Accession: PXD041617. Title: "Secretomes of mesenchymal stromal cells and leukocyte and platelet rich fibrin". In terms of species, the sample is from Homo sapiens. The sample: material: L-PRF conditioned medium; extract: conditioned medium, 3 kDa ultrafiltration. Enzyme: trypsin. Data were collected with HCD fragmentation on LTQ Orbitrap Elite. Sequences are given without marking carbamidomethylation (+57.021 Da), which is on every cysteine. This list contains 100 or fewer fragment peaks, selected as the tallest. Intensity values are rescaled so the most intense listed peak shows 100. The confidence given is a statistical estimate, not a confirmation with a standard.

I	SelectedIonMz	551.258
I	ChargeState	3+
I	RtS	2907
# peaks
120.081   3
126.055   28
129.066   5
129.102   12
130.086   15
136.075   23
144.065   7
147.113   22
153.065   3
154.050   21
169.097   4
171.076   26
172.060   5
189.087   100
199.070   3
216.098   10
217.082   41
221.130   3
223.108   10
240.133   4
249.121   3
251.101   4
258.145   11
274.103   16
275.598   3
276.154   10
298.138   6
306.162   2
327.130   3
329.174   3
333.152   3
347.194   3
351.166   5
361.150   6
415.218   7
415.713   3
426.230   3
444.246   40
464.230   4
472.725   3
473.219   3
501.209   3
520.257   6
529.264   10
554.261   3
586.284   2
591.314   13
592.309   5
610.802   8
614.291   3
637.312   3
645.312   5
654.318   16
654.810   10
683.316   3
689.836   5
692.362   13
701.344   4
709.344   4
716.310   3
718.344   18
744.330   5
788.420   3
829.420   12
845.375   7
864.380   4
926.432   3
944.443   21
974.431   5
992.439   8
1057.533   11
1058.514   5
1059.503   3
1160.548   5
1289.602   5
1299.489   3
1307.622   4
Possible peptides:
  SEGASYLDHTFPAEK, probability 99%
Mods: none
Formula: C73H106N18O26
Monoisotopic mass: 1650.7526 Da
Intensity explained: 72%
Cleavages seen: 13 of 14
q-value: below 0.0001
Protein match: Coagulation factor V (F5, P12259)
Taxon: Homo sapiens
Precursor neutral mass: 1650.752 Da
Termini: one end was not made by the enzyme
Order not fixed by the main ion series: S1-E2
Interpreted peaks: 189.087 is a2+, 217.082 is b2+, 444.246 is y4+, 136.075 is imm Y, 147.113 is y1+, 944.443 is y8+, 718.344 is y13++, 654.318 is y11++, 274.103 is b3+, 130.086 is y1-NH3+, 692.362 is y6+, 591.314 is y5+, 829.420 is y7+, 129.102 is y1-H2O+, 1057.533 is y9+, 258.145 is y2-H2O+, 216.098 is internal GAS, 529.264 is y9++, 276.154 is y2+, 223.108 is internal SY-CO, 610.802 is y10++, 415.218 is y7++, 298.138 is internal PAE, 520.257 is y9-H2O++, 645.312 is y11-H2O++, 1289.602 is y11-H2O+, 129.066 is internal GA, 689.836 is y12++, 744.330 is b14-H2O++, 251.101 is internal SY, 709.344 is y13-H2O++, 169.097 is internal PA, 1307.622 is y11+, 347.194 is y3+, 120.081 is imm F, 426.230 is y4-H2O+, 472.725 is y8++, 249.121 is internal TF, 221.130 is internal TF-CO, 926.432 is y8-H2O+, 327.130 is b4-H2O+, 199.070 is b2-H2O+, 501.209 is internal DHTF